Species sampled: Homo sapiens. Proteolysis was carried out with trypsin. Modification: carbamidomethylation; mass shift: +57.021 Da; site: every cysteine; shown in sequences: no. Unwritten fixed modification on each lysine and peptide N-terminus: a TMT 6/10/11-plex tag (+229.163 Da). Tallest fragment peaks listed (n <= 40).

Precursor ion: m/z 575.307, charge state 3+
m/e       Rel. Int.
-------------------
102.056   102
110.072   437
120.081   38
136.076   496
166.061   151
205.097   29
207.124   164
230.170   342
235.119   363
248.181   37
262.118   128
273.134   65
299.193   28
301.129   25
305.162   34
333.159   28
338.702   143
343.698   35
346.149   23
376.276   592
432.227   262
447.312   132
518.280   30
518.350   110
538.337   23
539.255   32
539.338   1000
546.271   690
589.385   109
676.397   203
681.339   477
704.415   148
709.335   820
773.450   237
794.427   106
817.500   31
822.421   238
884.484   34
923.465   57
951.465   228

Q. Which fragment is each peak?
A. 376.276 (y(1)), 539.338 (y(2)), 676.397 (y(3)), 338.702 (y(3)^2), 773.450 (y(4)), 432.227 (b(2)), 546.271 (b(3)), 709.335 (b(4)), 822.421 (b(5)), 951.465 (b(6)), 884.484 (y(5)-H2O), 518.280 (a(3)), 681.339 (a(4)), 794.427 (a(5)), 923.465 (a(6)), 207.124 (int(PH-CO)), 235.119 (int(PH)), 273.134 (int(HY-CO)), 301.129 (int(HY)), 102.056 (E immonium), 110.072 (H immonium), 136.076 (Y immonium), 230.170 (whole tag)

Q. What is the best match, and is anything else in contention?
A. SDNYIEPHYK
Estimated confidence: 0.99